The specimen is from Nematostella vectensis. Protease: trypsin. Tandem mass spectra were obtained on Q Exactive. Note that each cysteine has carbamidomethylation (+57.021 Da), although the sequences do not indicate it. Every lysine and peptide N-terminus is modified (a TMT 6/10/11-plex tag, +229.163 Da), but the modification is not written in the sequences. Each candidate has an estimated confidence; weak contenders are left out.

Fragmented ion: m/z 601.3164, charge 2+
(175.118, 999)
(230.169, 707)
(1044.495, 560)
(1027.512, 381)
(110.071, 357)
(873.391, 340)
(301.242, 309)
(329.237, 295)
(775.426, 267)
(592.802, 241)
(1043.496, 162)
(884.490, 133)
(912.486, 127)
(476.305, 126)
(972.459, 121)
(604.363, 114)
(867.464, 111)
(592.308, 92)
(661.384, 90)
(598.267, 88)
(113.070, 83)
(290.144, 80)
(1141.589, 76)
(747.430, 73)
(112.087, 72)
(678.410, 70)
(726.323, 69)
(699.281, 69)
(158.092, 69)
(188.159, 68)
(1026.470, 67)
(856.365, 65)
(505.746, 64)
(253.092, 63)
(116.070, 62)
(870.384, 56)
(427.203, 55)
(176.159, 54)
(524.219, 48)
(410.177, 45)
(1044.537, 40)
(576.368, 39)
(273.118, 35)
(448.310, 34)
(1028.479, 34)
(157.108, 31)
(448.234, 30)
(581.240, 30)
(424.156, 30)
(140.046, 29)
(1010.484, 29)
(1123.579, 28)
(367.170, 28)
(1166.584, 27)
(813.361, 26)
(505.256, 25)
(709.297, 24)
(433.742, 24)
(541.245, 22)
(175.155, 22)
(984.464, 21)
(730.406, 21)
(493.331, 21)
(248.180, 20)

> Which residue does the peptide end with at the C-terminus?
Arginine, i.e. R.

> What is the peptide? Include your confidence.
1. VFQGNHDR, 99%

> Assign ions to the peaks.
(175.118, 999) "y1"
(230.169, 707) "whole tag"
(1044.495, 560) "?"
(1027.512, 381) "b7"
(110.071, 357) "imm(H)"
(873.391, 340) "y7"
(301.242, 309) "a1"
(329.237, 295) "b1"
(775.426, 267) "b5"
(592.802, 241) "parent-NH3 2+"
(1043.496, 162) "?"
(884.490, 133) "a6"
(912.486, 127) "b6"
(476.305, 126) "b2"
(972.459, 121) "?"
(604.363, 114) "b3"
(867.464, 111) "?"
(592.308, 92) "parent-H2O 2+"
(661.384, 90) "b4"
(598.267, 88) "y5"
(113.070, 83) "?"
(290.144, 80) "y2"
(1141.589, 76) "?"
(747.430, 73) "a5"
(112.087, 72) "imm(R-NH3)"
(678.410, 70) "?"
(726.323, 69) "y6"
(699.281, 69) "?"
(158.092, 69) "y1-NH3"
(188.159, 68) "?"
(1026.470, 67) "?"
(856.365, 65) "y7-NH3"
(505.746, 64) "b7-NH3 2+"
(253.092, 63) "internal HD"
(116.070, 62) "?"
(870.384, 56) "?"
(427.203, 55) "y3"
(176.159, 54) "?"
(524.219, 48) "y4-NH3"
(410.177, 45) "y3-NH3"
(1044.537, 40) "?"
(576.368, 39) "a3"
(273.118, 35) "y2-NH3"
(448.310, 34) "a2"
(1028.479, 34) "?"
(157.108, 31) "y1-H2O"
(448.234, 30) "b6-NH3 2+"
(581.240, 30) "y5-NH3"
(424.156, 30) "internal GNHD"
(140.046, 29) "?"
(1010.484, 29) "b7-NH3"
(1123.579, 28) "?"
(367.170, 28) "?"
(1166.584, 27) "?"
(813.361, 26) "?"
(505.256, 25) "b7-H2O 2+"
(709.297, 24) "y6-NH3"
(433.742, 24) "?"
(541.245, 22) "y4"
(175.155, 22) "?"
(984.464, 21) "?"
(730.406, 21) "?"
(493.331, 21) "?"
(248.180, 20) "?"